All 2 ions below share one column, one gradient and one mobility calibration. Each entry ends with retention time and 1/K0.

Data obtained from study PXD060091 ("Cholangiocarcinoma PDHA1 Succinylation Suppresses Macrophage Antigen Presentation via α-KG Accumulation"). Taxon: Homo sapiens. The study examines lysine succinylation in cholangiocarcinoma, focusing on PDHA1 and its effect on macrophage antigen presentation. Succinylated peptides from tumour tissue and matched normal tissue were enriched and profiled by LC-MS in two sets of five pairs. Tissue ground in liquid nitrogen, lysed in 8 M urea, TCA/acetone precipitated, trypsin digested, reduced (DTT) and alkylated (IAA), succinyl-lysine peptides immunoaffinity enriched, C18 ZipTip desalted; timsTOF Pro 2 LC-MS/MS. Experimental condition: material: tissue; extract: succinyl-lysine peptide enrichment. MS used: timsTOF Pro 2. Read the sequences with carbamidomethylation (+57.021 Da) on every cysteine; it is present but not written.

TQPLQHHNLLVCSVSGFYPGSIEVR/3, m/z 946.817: 45.3 min, 1/K0 1.048
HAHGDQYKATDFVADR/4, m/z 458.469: 13.1 min, 1/K0 0.795